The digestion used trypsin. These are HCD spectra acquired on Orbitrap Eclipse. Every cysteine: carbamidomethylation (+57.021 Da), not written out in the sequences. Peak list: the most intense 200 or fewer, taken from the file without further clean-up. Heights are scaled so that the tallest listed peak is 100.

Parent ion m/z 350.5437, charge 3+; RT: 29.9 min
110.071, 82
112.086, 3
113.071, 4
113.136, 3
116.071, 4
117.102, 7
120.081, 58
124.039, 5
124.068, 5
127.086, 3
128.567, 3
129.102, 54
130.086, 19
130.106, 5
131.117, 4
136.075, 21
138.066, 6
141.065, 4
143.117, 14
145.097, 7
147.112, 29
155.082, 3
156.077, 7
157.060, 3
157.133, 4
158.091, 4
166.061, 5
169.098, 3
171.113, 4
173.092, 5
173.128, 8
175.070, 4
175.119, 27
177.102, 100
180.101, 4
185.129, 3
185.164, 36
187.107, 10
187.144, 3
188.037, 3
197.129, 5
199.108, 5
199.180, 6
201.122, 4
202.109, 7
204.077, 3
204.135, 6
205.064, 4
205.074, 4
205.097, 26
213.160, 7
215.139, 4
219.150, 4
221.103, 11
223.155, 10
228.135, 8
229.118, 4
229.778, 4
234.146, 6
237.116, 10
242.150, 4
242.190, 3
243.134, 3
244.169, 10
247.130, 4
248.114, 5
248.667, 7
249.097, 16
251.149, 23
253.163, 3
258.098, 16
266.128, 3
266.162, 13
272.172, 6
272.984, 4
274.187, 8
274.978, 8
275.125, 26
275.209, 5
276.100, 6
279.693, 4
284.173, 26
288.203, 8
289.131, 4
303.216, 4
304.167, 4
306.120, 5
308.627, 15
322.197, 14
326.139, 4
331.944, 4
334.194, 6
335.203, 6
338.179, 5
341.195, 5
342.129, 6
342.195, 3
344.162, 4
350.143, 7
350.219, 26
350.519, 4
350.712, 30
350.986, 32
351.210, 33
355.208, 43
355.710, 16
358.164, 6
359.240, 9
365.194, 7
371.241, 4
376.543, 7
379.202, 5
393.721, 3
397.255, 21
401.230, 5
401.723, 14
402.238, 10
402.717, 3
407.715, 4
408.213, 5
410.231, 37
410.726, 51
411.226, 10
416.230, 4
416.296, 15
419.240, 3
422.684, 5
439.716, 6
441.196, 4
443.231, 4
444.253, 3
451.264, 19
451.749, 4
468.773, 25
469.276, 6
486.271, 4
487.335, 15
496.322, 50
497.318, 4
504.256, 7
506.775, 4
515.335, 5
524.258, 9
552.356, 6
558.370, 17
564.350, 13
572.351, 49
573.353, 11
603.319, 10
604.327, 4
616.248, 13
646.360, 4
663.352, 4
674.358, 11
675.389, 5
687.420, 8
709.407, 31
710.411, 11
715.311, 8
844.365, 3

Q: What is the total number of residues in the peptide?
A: Length: 9 residues.

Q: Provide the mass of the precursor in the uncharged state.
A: The neutral mass is 1048.609 Da, from (m/z − 1.00728) × 3.

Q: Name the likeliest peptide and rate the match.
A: LVQHGLQVR
Probability: 99%

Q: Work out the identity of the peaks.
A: y1 (175.12), y2 (274.19), y4 (515.34), y5 (572.35), y6 (709.41), y6++ (355.21), y7++ (419.24), y8++ (468.77), b2 (213.16), y1-NH3 (158.09), y4-H2O (497.32), y7-NH3++ (410.73), a2 (185.16), internal VQH (365.19), H immonium (110.07), R-NH3 immonium (112.09), y6++ isotope (355.71), y7-NH3++ isotope (411.23), y8++ isotope (469.28), y5 isotope (573.35), y6 isotope (710.41)
Another precursor seems to contribute: HHPEDVEAALRK/4 at m/z 351.19, with y1 (147.11), b2 (275.13), y2 (303.22), y3 (416.30), y4 (487.34), y5 (558.37), b5 (616.25), b6 (715.31)